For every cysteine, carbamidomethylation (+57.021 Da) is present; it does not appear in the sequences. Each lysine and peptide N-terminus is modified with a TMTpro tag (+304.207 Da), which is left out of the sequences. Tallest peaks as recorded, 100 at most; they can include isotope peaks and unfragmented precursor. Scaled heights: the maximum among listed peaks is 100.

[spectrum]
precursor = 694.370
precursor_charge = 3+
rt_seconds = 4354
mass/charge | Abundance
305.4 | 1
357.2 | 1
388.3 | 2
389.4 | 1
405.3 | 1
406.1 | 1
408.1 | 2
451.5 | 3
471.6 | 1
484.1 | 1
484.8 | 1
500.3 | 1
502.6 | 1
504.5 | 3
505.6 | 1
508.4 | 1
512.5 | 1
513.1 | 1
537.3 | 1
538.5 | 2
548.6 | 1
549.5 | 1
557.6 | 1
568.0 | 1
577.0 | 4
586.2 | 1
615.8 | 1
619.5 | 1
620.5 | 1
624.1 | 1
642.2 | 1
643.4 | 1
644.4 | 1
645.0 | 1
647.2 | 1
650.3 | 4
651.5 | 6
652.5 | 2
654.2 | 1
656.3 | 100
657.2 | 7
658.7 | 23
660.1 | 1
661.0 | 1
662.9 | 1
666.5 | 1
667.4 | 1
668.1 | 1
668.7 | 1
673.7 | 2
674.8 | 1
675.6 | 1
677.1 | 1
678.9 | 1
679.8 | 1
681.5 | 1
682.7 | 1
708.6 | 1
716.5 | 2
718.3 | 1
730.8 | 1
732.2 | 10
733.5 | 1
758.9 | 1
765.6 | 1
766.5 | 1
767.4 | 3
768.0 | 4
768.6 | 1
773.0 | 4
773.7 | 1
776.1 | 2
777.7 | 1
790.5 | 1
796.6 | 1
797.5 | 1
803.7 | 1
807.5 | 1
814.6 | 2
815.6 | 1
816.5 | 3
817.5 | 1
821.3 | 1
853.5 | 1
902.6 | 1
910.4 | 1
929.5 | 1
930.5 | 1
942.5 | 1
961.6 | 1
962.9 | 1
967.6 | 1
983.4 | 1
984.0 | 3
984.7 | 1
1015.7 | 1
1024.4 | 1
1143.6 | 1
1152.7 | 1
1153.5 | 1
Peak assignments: 656.3 = b14+++ | 658.7 = b11++ | 732.2 = b12++ | 577.0 = b10++ | 767.4 = b13++ | 451.5 = a2
Best candidate: SSGPYGGGGQYFAKP
Confidence: 90%
Mods: only the fixed ones; Theoretical neutral mass: 2080.0875 Da; From protein: Heterogeneous nuclear ribonucleoprotein A1 (Hnrnpa1, P49312); Position in protein: 285-299; Measured neutral mass: 2080.088 Da; Residues the ladder does not order: S1-Q10

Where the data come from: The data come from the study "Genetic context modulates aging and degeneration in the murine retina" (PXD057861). The biological material was derived from Mus musculus. Sample conditions: material: retina; mixed conditions: nine mouse strains at 4, 12 and 18 months, both sexes, plus pooled carrier channel. Proteins were digested with trypsin. The fragmentation method was CID, and the measurements were made on Orbitrap Eclipse. Fragment m/z values are accurate only to about 0.5.